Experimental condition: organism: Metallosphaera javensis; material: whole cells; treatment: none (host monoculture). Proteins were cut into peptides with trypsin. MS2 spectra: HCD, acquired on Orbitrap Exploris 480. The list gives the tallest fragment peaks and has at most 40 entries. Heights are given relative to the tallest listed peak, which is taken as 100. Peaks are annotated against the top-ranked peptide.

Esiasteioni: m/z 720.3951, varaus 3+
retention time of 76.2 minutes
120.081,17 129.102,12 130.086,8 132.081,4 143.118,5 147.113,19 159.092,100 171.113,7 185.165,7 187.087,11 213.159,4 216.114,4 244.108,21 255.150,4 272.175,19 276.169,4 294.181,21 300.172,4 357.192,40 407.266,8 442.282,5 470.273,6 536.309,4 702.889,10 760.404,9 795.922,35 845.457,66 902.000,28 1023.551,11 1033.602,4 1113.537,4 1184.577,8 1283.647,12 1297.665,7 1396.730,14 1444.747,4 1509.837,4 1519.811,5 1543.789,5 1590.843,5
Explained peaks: {"immonium F": 120.081, "y1-H2O+": 129.102, "y1-NH3+": 130.086, "a2+": 143.118, "y1+": 147.113, "immonium W": 159.092, "b2+": 171.113, "internal-IV-CO": 185.165, "internal-IV": 213.159, "internal-GW-CO": 216.114, "internal-GW": 244.108, "internal-WI-CO": 272.175, "y2-H2O+": 276.169, "y2+": 294.181, "internal-WI": 300.172, "b3+": 357.192, "y3+": 407.266, "a4+": 442.282, "b4+": 470.273, "y4+": 536.309, "y11++": 702.889, "y12++": 760.404, "y13++": 795.922, "y14++": 845.457, "y15++": 902.000, "y17++": 1023.551, "y8+": 1033.602, "y12+": 1519.811, "y13+": 1590.843}
Peptide: LGWIVADEEIIREVELFK (confident, 99%)
PTMs: none
Elemental formula: C101H159N23O29
Theoretical neutral mass: 2158.1674 Da
Bonds covered: 12 of 17
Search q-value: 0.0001
Stretches of unproven order: E8-I10, I11-V14